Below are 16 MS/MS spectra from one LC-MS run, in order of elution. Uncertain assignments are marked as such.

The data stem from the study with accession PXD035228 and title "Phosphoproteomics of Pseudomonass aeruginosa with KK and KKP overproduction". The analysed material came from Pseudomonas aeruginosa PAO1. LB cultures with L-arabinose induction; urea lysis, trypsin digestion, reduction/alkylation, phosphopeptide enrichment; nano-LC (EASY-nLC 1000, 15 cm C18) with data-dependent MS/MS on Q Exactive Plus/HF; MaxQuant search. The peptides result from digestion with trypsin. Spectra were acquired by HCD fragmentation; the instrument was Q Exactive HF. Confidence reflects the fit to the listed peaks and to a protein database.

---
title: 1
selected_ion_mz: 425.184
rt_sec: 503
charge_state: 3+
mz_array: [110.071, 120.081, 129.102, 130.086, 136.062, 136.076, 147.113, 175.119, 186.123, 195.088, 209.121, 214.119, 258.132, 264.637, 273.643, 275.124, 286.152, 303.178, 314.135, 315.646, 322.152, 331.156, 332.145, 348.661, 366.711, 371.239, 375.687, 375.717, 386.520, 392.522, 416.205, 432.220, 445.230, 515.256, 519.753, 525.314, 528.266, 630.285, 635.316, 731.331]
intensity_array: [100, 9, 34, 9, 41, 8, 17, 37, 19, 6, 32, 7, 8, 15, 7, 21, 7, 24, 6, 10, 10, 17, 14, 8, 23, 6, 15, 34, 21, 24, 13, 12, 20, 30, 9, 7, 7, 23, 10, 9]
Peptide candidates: {"HHGLTDT[+79.9663]EQR": "confident"}
PTMs: phosphorylation on T7; Formula: C48H77N18O21P; Source protein: Lysine--tRNA ligase (lysS, Q9HXU0); Location: 153-162
Assignments: {"imm(H)": 110.071, "y1": 175.119, "internal HG": 195.088, "y4-H3PO4²⁺": 258.132, "b5-H2O²⁺": 264.637, "b5²⁺": 273.643, "b2": 275.124, "y2-NH3": 286.152, "y2": 303.178, "b3-H2O": 314.135, "y5-H3PO4²⁺": 315.646, "b6-H2O²⁺": 322.152, "b6²⁺": 331.156, "b3": 332.145, "parent-H3PO4³⁺": 392.522, "y3": 432.220, "b4": 445.230, "y4-H3PO4": 515.256, "y9-H3PO4²⁺": 519.753, "b5-H2O": 528.266, "y5-H3PO4": 630.285, "y6-H3PO4": 731.331}

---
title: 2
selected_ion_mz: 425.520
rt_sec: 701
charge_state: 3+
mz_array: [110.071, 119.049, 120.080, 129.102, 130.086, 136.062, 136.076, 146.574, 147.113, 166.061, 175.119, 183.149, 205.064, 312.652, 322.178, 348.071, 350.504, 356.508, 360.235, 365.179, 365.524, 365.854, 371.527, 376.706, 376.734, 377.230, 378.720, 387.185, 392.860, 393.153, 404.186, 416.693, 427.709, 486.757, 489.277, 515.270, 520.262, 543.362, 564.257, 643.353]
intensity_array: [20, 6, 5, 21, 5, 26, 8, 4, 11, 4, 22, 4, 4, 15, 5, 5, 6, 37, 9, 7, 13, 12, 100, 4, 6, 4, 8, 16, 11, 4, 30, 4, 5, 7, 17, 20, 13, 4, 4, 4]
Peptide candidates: no confident match

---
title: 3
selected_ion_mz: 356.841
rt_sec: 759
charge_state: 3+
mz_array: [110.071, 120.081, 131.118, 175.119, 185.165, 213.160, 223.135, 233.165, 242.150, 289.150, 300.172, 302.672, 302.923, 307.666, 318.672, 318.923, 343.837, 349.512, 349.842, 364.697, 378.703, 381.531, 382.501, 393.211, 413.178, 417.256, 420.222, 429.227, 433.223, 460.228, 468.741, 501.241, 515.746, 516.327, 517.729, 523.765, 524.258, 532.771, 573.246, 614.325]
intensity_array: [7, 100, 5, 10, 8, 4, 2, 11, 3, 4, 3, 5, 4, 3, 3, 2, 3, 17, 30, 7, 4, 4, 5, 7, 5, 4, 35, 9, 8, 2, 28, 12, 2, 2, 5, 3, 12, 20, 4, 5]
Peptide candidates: {"IET[+79.9663]EVNKR": "likely"}
Assignments: {"y1": 175.119, "y3": 417.256, "y7-H3PO4²⁺": 429.227, "y4": 516.327}

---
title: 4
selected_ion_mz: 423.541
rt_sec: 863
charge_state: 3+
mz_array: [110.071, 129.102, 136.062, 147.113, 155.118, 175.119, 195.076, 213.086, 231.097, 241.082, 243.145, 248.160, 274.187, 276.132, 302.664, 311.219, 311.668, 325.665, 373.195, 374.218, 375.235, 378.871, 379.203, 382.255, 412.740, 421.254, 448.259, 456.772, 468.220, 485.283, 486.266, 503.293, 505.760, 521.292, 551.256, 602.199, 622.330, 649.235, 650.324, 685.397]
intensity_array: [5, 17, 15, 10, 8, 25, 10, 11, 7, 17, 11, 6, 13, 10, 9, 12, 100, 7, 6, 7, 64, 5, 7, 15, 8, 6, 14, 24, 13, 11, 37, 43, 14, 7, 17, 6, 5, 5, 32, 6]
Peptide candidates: {"EEART[+79.9663]VQTVR": "confident"}
PTMs: phosphorylation on T5; Formula: C48H86N17O21P; Source protein: Glycine zipper 2TM domain-containing protein (PA1053, Q9I4S1); Location: 33-42
Assignments: {"y1": 175.119, "a2": 231.097, "b2-H2O": 241.082, "y4-H2O²⁺": 243.145, "y2": 274.187, "y3": 375.235, "y7-H3PO4²⁺": 421.254, "y8-H3PO4²⁺": 456.772, "b4-H2O": 468.220, "y4-H2O": 485.283, "y4-NH3": 486.266, "y4": 503.293, "y8²⁺": 505.760, "y9-H3PO4²⁺": 521.292, "b5-H2O": 649.235, "y6-H3PO4": 685.397}

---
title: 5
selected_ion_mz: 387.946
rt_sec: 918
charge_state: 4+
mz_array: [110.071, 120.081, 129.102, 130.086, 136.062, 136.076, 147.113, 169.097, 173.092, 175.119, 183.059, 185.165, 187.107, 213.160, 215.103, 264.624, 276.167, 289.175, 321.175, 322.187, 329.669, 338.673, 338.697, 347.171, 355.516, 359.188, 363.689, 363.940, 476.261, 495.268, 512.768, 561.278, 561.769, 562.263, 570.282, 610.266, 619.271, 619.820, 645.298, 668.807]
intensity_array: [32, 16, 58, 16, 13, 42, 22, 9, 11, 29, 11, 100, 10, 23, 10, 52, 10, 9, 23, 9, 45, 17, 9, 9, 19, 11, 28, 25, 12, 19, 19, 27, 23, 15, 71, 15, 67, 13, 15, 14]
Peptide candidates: {"VIVDTYHKT[+79.9663]QHK": "probable"}
PTMs: phosphorylation on T9; Formula: C66H106N19O22P; Source protein: NH(3)-dependent NAD(+) synthetase (nadE, Q9HUP3); Location: 257-268
Assignments: {"imm(H)": 110.071, "y1-H2O": 129.102, "y1-NH3": 130.086, "imm(Y)": 136.076, "y1": 147.113, "a2": 185.165, "internal VD-CO": 187.107, "b2": 213.160, "internal VD": 215.103, "y4-H3PO4": 495.268, "y8-H3PO4²⁺": 512.768, "y9-H3PO4²⁺": 570.282, "y9-H2O²⁺": 610.266, "y9²⁺": 619.271, "y10-H3PO4²⁺": 619.820, "y10²⁺": 668.807}

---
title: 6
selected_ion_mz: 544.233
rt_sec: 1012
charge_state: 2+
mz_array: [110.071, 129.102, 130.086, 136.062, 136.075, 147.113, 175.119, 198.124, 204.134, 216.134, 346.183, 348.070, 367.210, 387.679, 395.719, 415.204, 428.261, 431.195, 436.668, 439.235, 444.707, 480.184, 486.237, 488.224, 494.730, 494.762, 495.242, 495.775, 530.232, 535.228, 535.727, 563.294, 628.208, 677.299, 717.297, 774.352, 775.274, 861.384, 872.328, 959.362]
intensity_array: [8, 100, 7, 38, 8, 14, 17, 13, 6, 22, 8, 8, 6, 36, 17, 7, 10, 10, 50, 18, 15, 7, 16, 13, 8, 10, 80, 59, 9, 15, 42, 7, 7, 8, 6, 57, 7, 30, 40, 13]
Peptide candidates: {"KSPFDS[+79.9663]GNR": "confident"}
PTMs: phosphorylation on S6; Formula: C42H67N14O18P; Source protein: Peptide chain release factor 2 (prfB, E1JGJ8); Location: 203-211
Assignments: {"y1": 175.119, "b2-H2O": 198.124, "b2": 216.134, "y3": 346.183, "y7-H3PO4²⁺": 387.679, "y4-H3PO4": 415.204, "y8-H3PO4²⁺": 431.195, "y7²⁺": 436.668, "y8²⁺": 480.184, "parent-H3PO4²⁺": 495.242, "y5-H3PO4": 530.232, "parent-H2O²⁺": 535.228, "y5": 628.208, "y6-H3PO4": 677.299, "y7-H3PO4": 774.352, "y6": 775.274, "y8-H3PO4": 861.384, "y7": 872.328, "y8": 959.362}

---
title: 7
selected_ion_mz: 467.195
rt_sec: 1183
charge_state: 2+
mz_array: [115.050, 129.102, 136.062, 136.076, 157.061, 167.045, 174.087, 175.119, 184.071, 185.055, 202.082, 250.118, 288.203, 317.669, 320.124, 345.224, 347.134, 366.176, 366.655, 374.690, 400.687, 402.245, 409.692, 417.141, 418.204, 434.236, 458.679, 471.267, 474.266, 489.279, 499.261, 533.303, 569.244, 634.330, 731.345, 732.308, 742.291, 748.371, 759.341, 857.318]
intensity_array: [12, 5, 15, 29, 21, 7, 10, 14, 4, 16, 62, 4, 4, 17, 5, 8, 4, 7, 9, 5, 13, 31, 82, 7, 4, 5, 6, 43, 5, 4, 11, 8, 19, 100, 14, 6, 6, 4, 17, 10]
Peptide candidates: {"SNYS[+79.9663]GGIR": "confident"}
PTMs: phosphorylation on S4; Formula: C35H57N12O16P; Source protein: Putative 2C-like protein phosphatase (PA4673.14, C6JW52); Location: 21-28
Assignments: {"internal GG": 115.050, "imm(Y)": 136.076, "a2": 174.087, "y1": 175.119, "b2-H2O": 184.071, "b2-NH3": 185.055, "b2": 202.082, "y2": 288.203, "y6-H3PO4²⁺": 317.669, "y3": 345.224, "b3-H2O": 347.134, "y6²⁺": 366.655, "y7-H3PO4²⁺": 374.690, "y4": 402.245, "parent-H3PO4²⁺": 418.204, "parent-NH3²⁺": 458.679, "y5-H3PO4": 471.267, "y5": 569.244, "y6-H3PO4": 634.330, "y6": 732.308, "y7-H3PO4": 748.371}

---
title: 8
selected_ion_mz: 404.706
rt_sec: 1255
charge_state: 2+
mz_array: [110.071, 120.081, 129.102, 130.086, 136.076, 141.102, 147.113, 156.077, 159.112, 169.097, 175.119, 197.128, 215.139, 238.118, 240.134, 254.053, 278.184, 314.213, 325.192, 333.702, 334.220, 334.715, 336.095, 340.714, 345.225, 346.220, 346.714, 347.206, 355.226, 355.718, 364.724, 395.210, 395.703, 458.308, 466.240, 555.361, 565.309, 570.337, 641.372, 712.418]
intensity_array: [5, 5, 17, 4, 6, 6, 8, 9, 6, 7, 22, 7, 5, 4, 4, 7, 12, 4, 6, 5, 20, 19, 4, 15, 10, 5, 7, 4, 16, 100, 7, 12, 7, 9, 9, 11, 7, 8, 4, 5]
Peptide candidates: none found

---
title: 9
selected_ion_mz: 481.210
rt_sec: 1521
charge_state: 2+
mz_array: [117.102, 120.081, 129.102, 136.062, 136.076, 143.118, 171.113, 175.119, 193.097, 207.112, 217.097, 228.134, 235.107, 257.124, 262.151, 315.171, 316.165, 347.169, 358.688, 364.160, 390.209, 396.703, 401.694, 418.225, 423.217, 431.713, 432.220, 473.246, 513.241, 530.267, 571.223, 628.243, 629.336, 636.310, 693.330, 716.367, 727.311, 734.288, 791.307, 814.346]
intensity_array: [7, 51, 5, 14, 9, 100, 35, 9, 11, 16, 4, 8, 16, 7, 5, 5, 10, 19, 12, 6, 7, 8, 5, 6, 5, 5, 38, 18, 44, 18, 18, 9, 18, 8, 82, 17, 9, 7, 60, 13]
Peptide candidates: no peptide assigned

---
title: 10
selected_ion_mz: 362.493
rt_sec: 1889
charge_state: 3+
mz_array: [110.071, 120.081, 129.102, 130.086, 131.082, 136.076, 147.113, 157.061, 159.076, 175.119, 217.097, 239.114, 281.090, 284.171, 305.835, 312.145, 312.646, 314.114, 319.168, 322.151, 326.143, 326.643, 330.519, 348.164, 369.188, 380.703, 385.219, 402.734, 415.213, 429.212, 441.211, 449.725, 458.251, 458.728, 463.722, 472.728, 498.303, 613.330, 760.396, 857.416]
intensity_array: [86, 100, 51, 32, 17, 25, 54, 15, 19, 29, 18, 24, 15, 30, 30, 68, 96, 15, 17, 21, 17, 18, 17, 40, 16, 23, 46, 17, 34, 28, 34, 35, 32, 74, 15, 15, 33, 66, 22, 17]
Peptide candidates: {"ASS[+79.9663]FDLTHK": "probable"}
PTMs: phosphorylation on S3; Formula: C44H69N12O18P; Source protein: Probable enoyl-CoA hydratase/isomerase (PA0745, Q9I5I4); Location: 10-18
Assignments: {"imm(H)": 110.071, "imm(F)": 120.081, "y1-H2O": 129.102, "y1-NH3": 130.086, "a2": 131.082, "y1": 147.113, "b2": 159.076, "internal TH": 239.114, "y2": 284.171, "y6²⁺": 380.703, "y3": 385.219, "y7-H3PO4²⁺": 415.213, "y8-H3PO4²⁺": 458.728, "y4": 498.303, "y5": 613.330, "y6": 760.396}

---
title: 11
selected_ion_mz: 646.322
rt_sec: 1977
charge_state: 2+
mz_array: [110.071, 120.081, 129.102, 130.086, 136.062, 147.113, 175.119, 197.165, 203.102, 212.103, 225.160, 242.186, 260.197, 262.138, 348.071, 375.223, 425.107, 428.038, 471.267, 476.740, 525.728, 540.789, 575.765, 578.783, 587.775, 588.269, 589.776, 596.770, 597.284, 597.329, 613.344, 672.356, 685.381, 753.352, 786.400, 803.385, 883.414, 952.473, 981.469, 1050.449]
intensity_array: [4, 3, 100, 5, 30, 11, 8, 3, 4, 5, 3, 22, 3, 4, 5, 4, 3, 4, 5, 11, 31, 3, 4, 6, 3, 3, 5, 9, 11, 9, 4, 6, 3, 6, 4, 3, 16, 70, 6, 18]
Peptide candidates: {"LKPS[+79.9663]NPAELDK": "probable"}
PTMs: phosphorylation on S4; Formula: C53H91N14O21P; Source protein: Glycine cleavage system H protein 2 (gcvH2, Q9HTX6); Location: 104-114
Assignments: {"y1-H2O": 129.102, "y1-NH3": 130.086, "y1": 147.113, "internal NP": 212.103, "b2-NH3": 225.160, "b2": 242.186, "y2": 262.138, "y3": 375.223, "y9-H3PO4²⁺": 476.740, "y9²⁺": 525.728, "y10-H3PO4²⁺": 540.789, "y10²⁺": 589.776, "parent-H3PO4²⁺": 597.329, "y6": 672.356, "y7": 786.400, "y9-H3PO4": 952.473, "y9": 1050.449}

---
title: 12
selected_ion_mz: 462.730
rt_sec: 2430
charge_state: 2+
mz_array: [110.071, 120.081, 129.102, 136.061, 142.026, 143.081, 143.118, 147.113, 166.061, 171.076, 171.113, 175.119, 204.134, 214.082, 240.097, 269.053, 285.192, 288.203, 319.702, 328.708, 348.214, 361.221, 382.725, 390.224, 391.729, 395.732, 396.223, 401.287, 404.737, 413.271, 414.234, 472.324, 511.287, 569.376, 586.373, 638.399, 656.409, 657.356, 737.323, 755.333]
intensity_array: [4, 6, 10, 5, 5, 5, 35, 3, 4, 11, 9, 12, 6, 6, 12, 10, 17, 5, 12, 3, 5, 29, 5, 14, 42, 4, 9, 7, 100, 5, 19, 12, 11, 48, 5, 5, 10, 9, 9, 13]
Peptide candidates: {"S[+79.9663]TSPALIR": "likely", "ST[+79.9663]SPALIR": "unlikely"}
These differ only in where the modification sits.
Source protein: Metallo-beta-lactamase domain-containing protein (PA0832, Q9I5A8); Location: 2-9
Assignments (top candidate): {"b2-H3PO4": 171.076, "y1": 175.119, "b2": 269.053, "y5²⁺": 285.192, "y2": 288.203, "y6-H2O²⁺": 319.702, "y6²⁺": 328.708, "y3": 401.287, "y4": 472.324, "y5": 569.376, "y6-H2O": 638.399, "y6": 656.409}

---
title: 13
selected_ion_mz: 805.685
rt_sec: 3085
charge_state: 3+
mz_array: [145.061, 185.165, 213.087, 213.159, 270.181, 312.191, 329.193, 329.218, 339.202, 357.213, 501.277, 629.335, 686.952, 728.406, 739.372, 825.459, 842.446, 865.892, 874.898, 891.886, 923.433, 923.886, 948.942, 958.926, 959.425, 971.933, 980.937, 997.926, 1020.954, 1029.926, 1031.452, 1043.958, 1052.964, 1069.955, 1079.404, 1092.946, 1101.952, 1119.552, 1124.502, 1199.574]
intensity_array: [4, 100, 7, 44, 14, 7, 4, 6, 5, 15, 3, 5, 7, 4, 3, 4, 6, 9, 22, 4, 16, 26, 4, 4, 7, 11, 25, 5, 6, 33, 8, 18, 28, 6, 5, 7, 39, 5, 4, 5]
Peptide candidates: {"VIGSPDPYAAHIDGM[+15.9949]GGATSSTS[+79.9663]K": "unlikely", "VIGSPDPYAAHIDGM[+15.9949]GGATSS[+79.9663]TSK": "unlikely", "VIGSPDPYAAHIDGM[+15.9949]GGATS[+79.9663]STSK": "unlikely", "VIGSPDPYAAHIDGM[+15.9949]GGAT[+79.9663]SSTSK": "unlikely"}
These differ only in where the modification sits.
Assignments (top candidate): {"internal GS": 145.061, "a2": 185.165, "internal PD": 213.087, "b2": 213.159, "b3": 270.181, "a4": 329.218, "b4-H2O": 339.202, "b4": 357.213, "y18-H3PO4²⁺": 874.898, "y18-CH4SO²⁺": 891.886, "y18²⁺": 923.886, "y20-H3PO4²⁺": 980.937, "y20-CH4SO²⁺": 997.926, "y20²⁺": 1029.926, "y22-H3PO4²⁺": 1052.964, "y22-CH4SO²⁺": 1069.955, "y11": 1079.404, "y22-H2O²⁺": 1092.946, "y22²⁺": 1101.952}

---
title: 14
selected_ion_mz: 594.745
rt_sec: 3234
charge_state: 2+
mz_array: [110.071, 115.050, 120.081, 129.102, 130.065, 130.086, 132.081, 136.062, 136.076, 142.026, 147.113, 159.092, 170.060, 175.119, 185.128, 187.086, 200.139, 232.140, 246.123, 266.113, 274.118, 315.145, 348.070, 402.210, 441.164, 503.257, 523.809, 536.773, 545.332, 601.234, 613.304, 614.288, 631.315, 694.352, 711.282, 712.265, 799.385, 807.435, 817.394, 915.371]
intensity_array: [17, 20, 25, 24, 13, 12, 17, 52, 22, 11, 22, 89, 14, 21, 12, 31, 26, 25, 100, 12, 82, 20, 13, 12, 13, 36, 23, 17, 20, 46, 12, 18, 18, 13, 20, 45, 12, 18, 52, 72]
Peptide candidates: {"SWWQTST[+79.9663]GR": "possible", "SWWQTS[+79.9663]TGR": "possible"}
These differ only in where the modification sits.
Source protein: Lipid A deacylase PagL (pagL, Q9HVD1); Location: 51-59
Assignments (top candidate): {"imm(W)": 159.092, "y1": 175.119, "y2": 232.140, "a2": 246.123, "b2": 274.118, "internal WQ": 315.145, "y4-H3PO4": 402.210, "y5-H3PO4": 503.257, "y5": 601.234, "y6-H3PO4": 631.315, "y6-H2O": 711.282, "y6-NH3": 712.265, "y7-H3PO4": 817.394, "y7": 915.371}

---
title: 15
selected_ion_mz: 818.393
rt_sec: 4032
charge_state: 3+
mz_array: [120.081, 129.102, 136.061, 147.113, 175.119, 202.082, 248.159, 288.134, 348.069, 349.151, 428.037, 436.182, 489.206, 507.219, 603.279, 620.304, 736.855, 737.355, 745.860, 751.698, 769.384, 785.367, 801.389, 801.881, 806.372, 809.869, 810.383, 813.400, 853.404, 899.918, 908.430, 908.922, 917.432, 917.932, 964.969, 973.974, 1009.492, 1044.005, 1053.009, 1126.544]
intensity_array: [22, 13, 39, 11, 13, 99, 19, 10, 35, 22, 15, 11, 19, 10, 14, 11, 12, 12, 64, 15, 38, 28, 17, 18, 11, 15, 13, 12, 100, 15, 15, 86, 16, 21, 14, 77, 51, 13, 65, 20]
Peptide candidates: no confident match

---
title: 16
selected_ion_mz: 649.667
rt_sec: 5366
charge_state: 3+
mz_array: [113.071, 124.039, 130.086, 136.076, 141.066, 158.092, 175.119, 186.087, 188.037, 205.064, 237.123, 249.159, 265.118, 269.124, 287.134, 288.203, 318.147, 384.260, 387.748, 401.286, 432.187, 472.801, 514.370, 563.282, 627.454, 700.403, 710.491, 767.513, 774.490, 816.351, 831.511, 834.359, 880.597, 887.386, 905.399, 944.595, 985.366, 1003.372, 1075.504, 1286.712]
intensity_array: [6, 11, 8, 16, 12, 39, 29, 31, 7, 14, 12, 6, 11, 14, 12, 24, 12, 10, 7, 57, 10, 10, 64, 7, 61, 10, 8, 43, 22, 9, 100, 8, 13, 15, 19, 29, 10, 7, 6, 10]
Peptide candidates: {"NATYLDS[+79.9663]SALGM[+15.9949]LLLLR": "likely", "NATYLDSS[+79.9663]ALGM[+15.9949]LLLLR": "unlikely"}
These differ only in where the modification sits.
Source protein: STAS-domain containing protein PA14_20770 (PA14_20770, Q02QI1); Location: 50-66
Assignments (top candidate): {"imm(Y)": 136.076, "a2": 158.092, "y1": 175.119, "b2": 186.087, "internal GM[+15.9949]": 205.064, "internal TY-CO": 237.123, "internal TY": 265.118, "b3-H2O": 269.124, "b3": 287.134, "y2": 288.203, "internal LGM[+15.9949]": 318.147, "y3-NH3": 384.260, "y6²⁺": 387.748, "y3": 401.286, "b4-H2O": 432.187, "y8²⁺": 472.801, "y4": 514.370, "b5": 563.282, "y5": 627.454, "y13-H3PO4²⁺": 700.403, "y6-CH4SO": 710.491, "y7-CH4SO": 767.513, "y6": 774.490, "y7": 831.511, "b8-H3PO4": 834.359, "y8-CH4SO": 880.597, "b9-H3PO4": 905.399, "y8": 944.595, "b9-H2O": 985.366, "b9": 1003.372, "b11-H3PO4": 1075.504, "y12-H3PO4": 1286.712}